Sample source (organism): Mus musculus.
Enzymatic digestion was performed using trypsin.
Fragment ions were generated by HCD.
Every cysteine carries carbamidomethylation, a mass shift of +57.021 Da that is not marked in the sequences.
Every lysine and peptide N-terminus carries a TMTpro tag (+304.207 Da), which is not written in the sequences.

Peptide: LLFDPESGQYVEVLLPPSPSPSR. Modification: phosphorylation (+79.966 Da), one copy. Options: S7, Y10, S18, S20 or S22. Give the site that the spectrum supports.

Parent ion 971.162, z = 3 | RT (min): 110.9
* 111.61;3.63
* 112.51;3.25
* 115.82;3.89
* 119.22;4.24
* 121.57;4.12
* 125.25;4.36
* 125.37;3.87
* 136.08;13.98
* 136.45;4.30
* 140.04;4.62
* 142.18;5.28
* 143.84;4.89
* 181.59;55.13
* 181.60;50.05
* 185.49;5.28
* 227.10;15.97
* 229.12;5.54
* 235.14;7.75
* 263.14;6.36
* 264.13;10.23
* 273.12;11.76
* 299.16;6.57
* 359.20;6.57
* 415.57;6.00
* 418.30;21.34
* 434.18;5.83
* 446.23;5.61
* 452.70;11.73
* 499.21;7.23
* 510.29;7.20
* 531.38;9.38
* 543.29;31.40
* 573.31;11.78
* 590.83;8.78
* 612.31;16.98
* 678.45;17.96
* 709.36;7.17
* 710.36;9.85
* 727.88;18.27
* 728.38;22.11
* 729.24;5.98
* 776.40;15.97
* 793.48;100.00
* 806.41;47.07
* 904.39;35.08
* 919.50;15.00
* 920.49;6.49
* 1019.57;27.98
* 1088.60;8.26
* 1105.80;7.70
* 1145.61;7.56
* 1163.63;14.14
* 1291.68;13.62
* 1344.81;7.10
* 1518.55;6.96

With the modification at S18, the peptide reads LLFDPESGQYVEVLLPPS[+79.9663]PSPSR. Modification at S18 explains y_4 at 446.23 and y_5 at 543.29; modification at S20 does not. There is a fit between y_3 at 359.20, y_4 at 446.23 and y_5 at 543.29 and S18, and none between y_3 at 359.20, y_4 at 446.23 and y_5 at 543.29 and S22. Ion evidence (y_8^2 at 452.70 and y_8 at 904.39) fits S18, not Y10.

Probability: 99%
Peak identities: imm(Y) = 136.08, int PE = 227.10, int VE = 229.12, y_5-H2O^2 = 263.14, int SGQ = 273.12, y_3 = 359.20, b_1 = 418.30, y_4 = 446.23, y_8^2 = 452.70, int PESGQ = 499.21, b_2 = 531.38, y_5 = 543.29, y_6-H3PO4 = 612.31, b_3 = 678.45, y_7-H3PO4 = 709.36, b_4 = 793.48, y_8-H3PO4 = 806.41, y_8 = 904.39, y_9-H3PO4 = 919.50, b_6 = 1019.57, b_7-H2O = 1088.60, b_8-H2O = 1145.61, b_8 = 1163.63, b_9 = 1291.68